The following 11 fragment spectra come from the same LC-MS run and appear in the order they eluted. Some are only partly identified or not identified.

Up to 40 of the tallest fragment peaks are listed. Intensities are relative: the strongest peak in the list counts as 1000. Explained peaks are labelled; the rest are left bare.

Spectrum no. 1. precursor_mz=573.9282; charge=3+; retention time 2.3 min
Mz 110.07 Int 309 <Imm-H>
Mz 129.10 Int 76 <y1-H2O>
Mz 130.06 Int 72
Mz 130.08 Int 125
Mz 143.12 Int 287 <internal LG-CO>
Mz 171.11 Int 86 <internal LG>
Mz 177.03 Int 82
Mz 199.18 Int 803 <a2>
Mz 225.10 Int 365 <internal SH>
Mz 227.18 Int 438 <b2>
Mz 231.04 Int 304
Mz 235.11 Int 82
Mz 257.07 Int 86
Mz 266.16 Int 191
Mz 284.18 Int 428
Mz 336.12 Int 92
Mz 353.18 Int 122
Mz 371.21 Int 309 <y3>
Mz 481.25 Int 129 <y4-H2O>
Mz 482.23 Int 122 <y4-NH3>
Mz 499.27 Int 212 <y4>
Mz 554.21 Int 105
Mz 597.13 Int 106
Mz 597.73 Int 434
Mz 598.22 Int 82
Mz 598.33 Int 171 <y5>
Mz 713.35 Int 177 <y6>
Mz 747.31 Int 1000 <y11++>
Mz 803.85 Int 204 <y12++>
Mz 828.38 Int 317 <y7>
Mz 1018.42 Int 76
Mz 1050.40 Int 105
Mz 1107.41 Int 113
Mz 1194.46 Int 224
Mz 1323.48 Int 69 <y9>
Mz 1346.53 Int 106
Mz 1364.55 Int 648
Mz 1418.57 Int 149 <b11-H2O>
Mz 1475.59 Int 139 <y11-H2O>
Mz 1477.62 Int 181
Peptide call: LLGISC[Glutathione]DDVQSHK
Confidence: likely
Other contenders: LLGLSC[Glutathione]DDVQSHK (unlikely)
I/L variants: identical fragment masses.

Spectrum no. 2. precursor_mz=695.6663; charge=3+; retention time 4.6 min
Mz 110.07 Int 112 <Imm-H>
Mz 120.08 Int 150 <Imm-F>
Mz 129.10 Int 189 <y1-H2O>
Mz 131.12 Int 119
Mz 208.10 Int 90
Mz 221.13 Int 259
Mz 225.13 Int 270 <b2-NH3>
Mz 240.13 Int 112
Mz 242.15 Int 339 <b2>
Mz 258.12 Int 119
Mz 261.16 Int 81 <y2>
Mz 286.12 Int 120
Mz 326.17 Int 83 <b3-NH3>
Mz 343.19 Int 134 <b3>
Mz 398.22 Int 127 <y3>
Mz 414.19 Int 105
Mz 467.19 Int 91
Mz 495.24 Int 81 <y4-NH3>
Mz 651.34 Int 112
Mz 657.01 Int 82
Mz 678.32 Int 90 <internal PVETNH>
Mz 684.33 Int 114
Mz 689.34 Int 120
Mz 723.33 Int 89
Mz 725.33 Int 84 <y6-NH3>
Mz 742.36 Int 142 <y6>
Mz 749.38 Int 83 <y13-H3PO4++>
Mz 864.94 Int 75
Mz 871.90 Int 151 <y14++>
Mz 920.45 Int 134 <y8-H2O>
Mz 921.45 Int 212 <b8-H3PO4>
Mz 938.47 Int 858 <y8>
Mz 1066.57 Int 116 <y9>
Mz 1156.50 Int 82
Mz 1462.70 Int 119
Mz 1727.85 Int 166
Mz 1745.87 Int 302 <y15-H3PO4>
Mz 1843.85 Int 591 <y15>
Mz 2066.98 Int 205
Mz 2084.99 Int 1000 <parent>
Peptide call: LQTFSS[Phospho]FQKPVETNHNK
Confidence: possible
Other contenders: LQTFS[Phospho]SFQKPVETNHNK (possible)
Too few site-determining ions to place the modification firmly.

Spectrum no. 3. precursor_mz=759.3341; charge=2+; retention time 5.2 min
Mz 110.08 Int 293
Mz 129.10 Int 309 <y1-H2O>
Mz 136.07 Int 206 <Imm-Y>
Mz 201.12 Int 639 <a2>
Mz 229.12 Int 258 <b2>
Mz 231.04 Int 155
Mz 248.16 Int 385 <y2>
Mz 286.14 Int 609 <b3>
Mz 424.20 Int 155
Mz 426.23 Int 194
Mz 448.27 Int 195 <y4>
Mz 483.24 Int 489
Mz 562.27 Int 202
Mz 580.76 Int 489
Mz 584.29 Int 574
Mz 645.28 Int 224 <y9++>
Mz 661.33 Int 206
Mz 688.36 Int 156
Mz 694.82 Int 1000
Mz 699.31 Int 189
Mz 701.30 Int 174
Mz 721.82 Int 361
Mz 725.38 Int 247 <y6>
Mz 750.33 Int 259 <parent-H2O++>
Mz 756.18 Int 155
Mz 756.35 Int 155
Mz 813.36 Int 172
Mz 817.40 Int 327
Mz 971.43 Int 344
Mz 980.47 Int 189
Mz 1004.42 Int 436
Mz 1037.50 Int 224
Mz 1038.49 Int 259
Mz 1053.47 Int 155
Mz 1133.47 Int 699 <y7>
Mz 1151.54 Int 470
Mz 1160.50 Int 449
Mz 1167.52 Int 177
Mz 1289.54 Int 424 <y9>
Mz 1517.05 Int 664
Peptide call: DIGVC[Glutathione]NYTVTK
Confidence: probable
Mods: glutathionylation on C5
Stretches of unproven order: D1-I2, N6-Y7, T8-V9, T10-K11

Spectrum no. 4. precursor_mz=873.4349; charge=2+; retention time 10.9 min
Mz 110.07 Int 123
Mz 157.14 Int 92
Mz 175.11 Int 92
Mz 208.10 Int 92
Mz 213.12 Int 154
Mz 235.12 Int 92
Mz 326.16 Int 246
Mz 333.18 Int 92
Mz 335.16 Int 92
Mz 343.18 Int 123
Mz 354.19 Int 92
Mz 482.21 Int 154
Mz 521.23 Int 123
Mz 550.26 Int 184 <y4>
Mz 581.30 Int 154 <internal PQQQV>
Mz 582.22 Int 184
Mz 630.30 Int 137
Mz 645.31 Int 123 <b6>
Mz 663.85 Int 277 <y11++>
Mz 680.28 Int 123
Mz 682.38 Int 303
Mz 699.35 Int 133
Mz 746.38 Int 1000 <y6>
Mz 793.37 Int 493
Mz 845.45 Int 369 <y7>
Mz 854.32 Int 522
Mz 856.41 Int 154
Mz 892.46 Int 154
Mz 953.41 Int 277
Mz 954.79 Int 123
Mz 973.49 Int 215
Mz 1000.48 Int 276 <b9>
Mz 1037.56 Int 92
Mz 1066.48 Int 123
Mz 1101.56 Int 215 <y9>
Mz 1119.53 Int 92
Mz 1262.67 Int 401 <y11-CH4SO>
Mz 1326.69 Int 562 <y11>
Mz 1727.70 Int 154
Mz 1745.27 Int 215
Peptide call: SFGQPQQQVPVEVM[Oxidation]R
Confidence: likely

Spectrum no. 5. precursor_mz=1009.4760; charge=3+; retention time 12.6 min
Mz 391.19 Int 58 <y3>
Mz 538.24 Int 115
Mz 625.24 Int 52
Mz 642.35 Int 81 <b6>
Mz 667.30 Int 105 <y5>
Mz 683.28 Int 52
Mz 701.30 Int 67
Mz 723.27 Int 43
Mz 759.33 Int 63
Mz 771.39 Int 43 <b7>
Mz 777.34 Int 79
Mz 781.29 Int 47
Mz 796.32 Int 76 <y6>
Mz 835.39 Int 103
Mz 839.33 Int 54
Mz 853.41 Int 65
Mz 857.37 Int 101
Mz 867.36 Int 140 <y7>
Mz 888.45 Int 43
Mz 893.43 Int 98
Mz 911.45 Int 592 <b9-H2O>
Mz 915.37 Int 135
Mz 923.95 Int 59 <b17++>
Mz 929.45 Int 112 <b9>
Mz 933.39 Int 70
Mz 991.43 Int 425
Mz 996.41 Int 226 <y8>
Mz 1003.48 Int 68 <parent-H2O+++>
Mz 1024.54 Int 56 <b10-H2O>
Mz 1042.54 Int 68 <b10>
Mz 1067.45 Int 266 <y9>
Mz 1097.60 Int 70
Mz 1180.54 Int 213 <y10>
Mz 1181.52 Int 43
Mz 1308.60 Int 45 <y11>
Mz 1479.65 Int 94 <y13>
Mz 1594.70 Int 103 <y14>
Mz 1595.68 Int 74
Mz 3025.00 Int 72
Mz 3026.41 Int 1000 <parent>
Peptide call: KVEDAVEGTISW[Trp->Kynurenin]LDGNQLAEAEEFEDK
Confidence: probable
Mods: oxidation to kynurenine on W12
Stretches of unproven order: K1-V6, G8-T9, S11-L13, G15-N16, E23-F24, E25-K27

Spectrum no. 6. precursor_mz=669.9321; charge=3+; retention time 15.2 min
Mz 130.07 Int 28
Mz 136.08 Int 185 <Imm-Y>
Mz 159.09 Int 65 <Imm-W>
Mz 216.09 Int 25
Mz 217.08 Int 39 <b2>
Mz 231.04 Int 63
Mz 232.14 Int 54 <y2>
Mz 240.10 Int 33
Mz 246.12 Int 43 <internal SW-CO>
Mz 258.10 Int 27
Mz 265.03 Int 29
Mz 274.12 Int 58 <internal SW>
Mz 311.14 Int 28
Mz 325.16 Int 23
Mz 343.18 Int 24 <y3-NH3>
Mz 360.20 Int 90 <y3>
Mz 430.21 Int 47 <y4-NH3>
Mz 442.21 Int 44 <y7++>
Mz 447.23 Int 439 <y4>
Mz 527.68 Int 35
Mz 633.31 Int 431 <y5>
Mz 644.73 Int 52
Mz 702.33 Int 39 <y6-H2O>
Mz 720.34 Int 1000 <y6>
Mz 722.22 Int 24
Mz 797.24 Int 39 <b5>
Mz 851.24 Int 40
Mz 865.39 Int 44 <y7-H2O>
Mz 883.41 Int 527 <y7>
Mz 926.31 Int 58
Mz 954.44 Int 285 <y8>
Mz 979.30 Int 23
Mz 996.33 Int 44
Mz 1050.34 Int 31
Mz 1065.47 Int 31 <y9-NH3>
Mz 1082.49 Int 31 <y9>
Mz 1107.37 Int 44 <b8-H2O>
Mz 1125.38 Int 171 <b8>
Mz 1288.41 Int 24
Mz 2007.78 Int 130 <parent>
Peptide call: SEC[Glutathione]TAEQAYSWSQGR
Confidence: probable
Mods: glutathionylation on C3
Stretches of unproven order: S1-E2, C3-A5, G14-R15

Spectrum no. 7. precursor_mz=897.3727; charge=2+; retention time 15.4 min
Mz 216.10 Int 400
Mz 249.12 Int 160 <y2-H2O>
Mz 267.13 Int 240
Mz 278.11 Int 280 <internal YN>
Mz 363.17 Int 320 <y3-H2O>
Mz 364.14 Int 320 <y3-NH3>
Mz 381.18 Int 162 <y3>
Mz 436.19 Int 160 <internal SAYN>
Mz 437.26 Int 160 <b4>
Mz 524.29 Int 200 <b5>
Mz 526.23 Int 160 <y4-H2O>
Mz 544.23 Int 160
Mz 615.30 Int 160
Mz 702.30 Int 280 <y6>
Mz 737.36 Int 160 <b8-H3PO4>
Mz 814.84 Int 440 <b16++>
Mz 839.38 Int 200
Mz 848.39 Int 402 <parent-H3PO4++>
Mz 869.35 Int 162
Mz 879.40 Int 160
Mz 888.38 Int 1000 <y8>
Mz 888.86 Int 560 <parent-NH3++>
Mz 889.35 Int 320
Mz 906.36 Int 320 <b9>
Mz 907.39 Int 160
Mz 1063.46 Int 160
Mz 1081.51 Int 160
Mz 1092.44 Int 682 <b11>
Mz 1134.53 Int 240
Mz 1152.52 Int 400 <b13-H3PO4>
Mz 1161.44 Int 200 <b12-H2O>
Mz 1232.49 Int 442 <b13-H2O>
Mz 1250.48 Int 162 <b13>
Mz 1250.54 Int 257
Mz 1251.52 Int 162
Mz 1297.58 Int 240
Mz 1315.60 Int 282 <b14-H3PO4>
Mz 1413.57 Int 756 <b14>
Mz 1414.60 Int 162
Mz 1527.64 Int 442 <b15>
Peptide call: VISHSS[Phospho]SGAGESAYNTF
Confidence: possible
Other contenders: VISHSSS[Phospho]GAGESAYNTF (possible)
Too few site-determining ions to place the modification firmly.

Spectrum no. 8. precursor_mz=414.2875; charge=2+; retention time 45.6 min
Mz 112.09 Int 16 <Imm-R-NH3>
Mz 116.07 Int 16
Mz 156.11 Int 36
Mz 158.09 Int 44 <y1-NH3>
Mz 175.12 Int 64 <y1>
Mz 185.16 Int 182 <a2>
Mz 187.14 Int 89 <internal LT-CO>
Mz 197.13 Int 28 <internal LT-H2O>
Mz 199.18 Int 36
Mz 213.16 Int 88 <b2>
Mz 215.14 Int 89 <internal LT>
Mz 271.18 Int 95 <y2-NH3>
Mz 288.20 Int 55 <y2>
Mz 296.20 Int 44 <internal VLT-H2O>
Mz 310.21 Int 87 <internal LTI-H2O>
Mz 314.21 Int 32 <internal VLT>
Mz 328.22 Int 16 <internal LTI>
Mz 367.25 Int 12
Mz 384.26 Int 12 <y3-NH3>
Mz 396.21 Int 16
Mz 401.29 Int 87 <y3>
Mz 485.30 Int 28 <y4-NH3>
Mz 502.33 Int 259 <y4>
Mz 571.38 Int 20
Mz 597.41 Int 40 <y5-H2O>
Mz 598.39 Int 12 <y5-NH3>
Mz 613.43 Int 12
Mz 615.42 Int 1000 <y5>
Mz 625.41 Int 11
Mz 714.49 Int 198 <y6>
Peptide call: IVLTIIR
Confidence: confident
Mods: none
Stretches of unproven order: none

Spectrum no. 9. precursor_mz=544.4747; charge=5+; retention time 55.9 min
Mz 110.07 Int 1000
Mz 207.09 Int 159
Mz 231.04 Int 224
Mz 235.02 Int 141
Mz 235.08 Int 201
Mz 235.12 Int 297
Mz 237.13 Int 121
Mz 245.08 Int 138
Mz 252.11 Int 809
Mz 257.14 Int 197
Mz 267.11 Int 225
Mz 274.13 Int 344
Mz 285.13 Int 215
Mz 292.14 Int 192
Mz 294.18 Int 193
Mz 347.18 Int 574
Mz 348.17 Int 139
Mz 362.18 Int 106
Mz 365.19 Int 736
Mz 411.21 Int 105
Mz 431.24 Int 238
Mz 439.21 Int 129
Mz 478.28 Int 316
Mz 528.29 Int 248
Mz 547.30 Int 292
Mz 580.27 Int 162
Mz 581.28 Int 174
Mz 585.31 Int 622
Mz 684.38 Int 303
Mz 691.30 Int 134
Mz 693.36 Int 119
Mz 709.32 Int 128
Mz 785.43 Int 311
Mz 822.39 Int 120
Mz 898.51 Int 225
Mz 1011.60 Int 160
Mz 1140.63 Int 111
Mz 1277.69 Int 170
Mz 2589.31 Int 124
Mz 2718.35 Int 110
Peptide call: no reliable match

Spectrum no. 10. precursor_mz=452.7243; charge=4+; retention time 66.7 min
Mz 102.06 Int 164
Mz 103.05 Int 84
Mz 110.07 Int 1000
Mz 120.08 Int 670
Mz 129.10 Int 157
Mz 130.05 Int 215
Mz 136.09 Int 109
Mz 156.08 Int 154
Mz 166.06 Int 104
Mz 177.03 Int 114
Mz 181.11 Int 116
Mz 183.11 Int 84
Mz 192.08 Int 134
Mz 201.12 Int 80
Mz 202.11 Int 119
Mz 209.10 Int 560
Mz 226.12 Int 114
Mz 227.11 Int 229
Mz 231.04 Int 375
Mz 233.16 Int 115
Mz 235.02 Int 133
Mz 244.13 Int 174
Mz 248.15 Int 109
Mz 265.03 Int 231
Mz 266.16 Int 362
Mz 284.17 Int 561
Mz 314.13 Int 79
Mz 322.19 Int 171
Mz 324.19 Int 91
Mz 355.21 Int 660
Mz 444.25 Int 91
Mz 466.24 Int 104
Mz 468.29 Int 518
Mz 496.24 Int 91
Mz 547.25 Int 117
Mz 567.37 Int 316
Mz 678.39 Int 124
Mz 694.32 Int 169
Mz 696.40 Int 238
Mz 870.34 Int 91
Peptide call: unidentified

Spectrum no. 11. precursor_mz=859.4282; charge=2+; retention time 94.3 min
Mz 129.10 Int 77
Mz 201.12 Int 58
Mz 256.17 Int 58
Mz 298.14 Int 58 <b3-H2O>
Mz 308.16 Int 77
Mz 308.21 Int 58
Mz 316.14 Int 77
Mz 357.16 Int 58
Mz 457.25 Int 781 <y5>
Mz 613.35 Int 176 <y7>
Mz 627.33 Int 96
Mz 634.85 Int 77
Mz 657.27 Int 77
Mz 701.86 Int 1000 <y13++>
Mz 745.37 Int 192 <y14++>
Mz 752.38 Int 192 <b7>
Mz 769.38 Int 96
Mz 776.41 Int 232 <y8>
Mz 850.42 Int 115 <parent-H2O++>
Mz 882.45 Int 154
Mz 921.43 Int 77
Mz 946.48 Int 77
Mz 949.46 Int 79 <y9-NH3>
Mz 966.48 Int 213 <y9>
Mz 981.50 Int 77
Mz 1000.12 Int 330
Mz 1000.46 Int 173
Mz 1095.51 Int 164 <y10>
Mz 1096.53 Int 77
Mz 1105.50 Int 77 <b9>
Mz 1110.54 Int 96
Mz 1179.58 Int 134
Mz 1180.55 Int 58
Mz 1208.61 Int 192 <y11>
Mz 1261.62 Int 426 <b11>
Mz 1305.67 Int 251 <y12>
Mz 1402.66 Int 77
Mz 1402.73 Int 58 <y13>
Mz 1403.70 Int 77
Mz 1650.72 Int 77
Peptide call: DISPPLEW[Trp->Kynurenin]YGVPGGAR
Confidence: probable
Mods: oxidation to kynurenine on W8
Stretches of unproven order: D1-I2, G10-V11, P12-R16

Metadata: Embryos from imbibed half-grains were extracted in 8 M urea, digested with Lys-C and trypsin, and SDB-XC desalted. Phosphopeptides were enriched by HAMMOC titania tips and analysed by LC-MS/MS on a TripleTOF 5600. Experimental condition: organism: Hordeum vulgare; strain: Golden Promise; material: embryo; extract: phosphopeptide enrichment (HAMMOC, titania). The peptides come from proteins digested with trypsin. Data were collected on TripleTOF 5600.